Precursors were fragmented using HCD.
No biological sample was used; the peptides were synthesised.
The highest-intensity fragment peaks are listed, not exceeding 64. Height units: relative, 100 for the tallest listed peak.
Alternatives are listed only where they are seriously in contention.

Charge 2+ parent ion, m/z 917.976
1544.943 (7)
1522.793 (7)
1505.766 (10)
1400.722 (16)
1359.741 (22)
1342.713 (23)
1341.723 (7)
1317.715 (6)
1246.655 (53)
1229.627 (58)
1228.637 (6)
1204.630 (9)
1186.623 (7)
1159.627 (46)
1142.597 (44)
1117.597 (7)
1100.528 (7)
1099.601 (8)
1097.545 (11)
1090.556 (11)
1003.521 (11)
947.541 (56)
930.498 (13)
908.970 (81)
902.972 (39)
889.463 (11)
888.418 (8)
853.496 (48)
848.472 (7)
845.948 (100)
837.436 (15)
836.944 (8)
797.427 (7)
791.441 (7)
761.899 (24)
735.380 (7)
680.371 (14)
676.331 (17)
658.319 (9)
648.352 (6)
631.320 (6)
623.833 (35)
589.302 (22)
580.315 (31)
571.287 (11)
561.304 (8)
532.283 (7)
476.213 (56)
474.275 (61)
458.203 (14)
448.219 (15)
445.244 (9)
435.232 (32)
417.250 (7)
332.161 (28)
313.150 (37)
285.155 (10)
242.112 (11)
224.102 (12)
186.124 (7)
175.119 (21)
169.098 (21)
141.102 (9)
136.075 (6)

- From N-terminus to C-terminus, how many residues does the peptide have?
  Residue count: 17.

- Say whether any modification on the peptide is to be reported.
  Negative.

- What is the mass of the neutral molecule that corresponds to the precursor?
  A neutral mass of 1833.937 Da follows from (m/z − 1.00728) × 2.

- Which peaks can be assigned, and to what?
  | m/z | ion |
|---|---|
| 136.08 | Y immonium |
| 141.10 | internal-PA-CO |
| 169.10 | internal-PA |
| 175.12 | y1 |
| 224.10 | b3-H2O |
| 242.11 | b3 |
| 285.16 | a4 |
| 313.15 | b4 |
| 332.16 | internal-PAY |
| 435.23 | y3 |
| 445.24 | internal-PAYI |
| 448.22 | a5 |
| 458.20 | b5-H2O |
| 474.28 | y8++ |
| 476.21 | b5 |
| 561.30 | a6 |
| 571.29 | b6-H2O |
| 580.32 | y10++ |
| 589.30 | b6 |
| 623.83 | y11++ |
| 631.32 | y5-NH3 |
| 648.35 | y5 |
| 658.32 | b7-H2O |
| 676.33 | b7 |
| 680.37 | y12++ |
| 735.38 | y6 |
| 761.90 | y13++ |
| 797.43 | y14++ |
| 836.94 | y15-H2O++ |
| 837.44 | y15-NH3++ |
| 845.95 | y15++ |
| 848.47 | y7 |
| 888.42 | b9 |
| 889.46 | y16++ |
| 908.97 | precursor-H2O++ |
| 930.50 | y8-NH3 |
| 947.54 | y8 |
| 1142.60 | y10-NH3 |
| 1159.63 | y10 |
| 1228.64 | y11-H2O |
| 1229.63 | y11-NH3 |
| 1246.66 | y11 |
| 1341.72 | y12-H2O |
| 1342.71 | y12-NH3 |
| 1359.74 | y12 |
| 1400.72 | b14 |
| 1505.77 | y13-NH3 |
| 1522.79 | y13 |

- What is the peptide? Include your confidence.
  GSPAYISPDVLSGRPYR - high, 99%

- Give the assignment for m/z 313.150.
  The identity of the m/z 313.150 peak is b4: the first 4 residues (GSPA), charge 1+.